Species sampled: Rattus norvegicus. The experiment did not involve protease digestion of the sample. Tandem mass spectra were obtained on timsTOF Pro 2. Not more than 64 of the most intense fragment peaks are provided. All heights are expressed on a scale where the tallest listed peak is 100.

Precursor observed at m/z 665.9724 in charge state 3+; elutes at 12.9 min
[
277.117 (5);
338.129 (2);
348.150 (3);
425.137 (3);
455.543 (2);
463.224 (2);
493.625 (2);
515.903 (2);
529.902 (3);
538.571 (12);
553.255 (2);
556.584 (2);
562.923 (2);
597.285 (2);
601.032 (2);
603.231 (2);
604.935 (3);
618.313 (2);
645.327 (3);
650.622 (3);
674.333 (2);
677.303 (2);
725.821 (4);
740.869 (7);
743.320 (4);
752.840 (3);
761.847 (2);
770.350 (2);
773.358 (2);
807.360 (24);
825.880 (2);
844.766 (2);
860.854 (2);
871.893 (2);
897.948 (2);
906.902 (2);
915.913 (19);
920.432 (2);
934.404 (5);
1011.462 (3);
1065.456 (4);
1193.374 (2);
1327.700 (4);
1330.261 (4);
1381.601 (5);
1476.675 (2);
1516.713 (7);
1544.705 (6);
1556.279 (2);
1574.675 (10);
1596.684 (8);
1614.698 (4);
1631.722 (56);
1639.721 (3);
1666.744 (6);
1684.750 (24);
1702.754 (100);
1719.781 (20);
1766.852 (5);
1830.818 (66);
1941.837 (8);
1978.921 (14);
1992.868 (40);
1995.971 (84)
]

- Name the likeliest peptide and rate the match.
  * KPPDDKM[Oxidation]VHETSYSAQF | secure

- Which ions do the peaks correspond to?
  b15+ at 1702.75 | b16+ at 1830.82 | b14+ at 1631.72 | b15-H2O+ at 1684.75 | b14-H2O++ at 807.36 | b16++ at 915.91 | a13+ at 1516.71 | b13+ at 1544.71 | y16++ at 934.40 | y2-NH3+ at 277.12 | b14-NH3+ at 1614.70 | y3-NH3+ at 348.15 | b10++ at 597.29 | b5+ at 553.26 | internal-PDDKM[Oxidation] at 603.23 | internal-SYS at 338.13 | b16-H2O++ at 906.90

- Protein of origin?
  Microtubule-associated protein 6 (Map6, Q63560), residues 499 to 515.